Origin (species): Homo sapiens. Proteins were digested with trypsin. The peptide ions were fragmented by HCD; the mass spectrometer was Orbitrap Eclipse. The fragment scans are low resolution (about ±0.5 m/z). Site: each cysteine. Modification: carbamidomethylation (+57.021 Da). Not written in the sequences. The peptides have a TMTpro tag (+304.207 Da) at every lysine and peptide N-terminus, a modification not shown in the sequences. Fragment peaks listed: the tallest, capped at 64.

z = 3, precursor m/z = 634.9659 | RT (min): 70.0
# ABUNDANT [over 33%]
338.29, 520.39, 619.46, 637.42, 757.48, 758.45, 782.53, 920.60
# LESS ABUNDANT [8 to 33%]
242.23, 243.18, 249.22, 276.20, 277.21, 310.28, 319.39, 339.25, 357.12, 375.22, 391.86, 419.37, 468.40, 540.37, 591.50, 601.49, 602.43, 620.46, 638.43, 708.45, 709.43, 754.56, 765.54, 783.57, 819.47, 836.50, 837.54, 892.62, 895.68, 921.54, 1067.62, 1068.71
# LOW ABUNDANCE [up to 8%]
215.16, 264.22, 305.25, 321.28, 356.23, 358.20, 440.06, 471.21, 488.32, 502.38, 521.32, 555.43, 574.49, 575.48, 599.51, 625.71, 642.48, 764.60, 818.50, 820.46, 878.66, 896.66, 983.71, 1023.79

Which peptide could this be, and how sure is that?
YSSDYFQAPSDYR 0.99

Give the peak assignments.
| m/z | ion |
|---|---|
| 319.39 | y_5(2+) |
| 321.28 | y_2-NH3 |
| 338.29 | y_2 |
| 468.40 | b_1 |
| 540.37 | y_4 |
| 555.43 | b_2 |
| 637.42 | y_5 |
| 638.43 | y_5+i |
| 642.48 | b_3 |
| 708.45 | y_6 |
| 709.43 | y_6+i |
| 757.48 | b_4 |
| 758.45 | b_4+i |
| 818.50 | y_7-H2O |
| 819.47 | y_7-NH3 |
| 820.46 | y_7-NH3+i |
| 836.50 | y_7 |
| 837.54 | y_7+i |
| 920.60 | b_5 |
| 921.54 | b_5+i |
| 983.71 | y_8 |
| 1067.62 | b_6 |
| 1068.71 | b_6+i |